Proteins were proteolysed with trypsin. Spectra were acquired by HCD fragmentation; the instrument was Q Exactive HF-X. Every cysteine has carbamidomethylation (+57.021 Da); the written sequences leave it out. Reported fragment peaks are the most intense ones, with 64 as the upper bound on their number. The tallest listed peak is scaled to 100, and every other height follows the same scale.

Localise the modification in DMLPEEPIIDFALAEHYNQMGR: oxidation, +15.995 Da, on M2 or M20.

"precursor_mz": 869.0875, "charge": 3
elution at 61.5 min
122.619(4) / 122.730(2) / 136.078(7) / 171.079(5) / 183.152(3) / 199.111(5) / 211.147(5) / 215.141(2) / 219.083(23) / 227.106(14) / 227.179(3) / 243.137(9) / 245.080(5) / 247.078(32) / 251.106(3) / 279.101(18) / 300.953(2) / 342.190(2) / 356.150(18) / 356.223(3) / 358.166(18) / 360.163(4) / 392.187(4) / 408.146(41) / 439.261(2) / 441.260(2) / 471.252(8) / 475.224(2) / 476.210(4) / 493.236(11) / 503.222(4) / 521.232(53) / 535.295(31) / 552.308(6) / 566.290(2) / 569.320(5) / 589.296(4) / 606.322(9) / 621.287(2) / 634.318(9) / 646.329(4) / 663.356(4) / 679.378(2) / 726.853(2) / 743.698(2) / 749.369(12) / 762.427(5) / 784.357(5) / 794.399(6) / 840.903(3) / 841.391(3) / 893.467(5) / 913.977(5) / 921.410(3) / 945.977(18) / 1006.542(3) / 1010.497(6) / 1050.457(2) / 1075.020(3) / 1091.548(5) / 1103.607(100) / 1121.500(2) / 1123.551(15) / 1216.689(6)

A fit to b2 at 247.078, y16++ at 945.977 and y19++ at 1123.551 is obtained with M20 and not with M2. The modification is on M20: DMLPEEPIIDFALAEHYNQM(+15.99)GR.

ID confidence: secure
Fragment assignments: 136.078 is immonium Y, 219.083 is a2, 247.078 is b2, 342.190 is int(MLP), 356.150 is int(PEE), 360.163 is b3, 439.261 is int(PIID), 566.290 is int(PEEPI), 621.287 is y5, 679.378 is int(PEEPII), 726.853 is y12++, 749.369 is y19+++, 784.357 is y13++, 840.903 is y14++, 913.977 is y16-CH4SO++, 921.410 is y7, 945.977 is y16++, 1010.497 is y17++, 1050.457 is y8, 1075.020 is y18++, 1091.548 is y19-CH4SO++, 1121.500 is y9, 1123.551 is y19++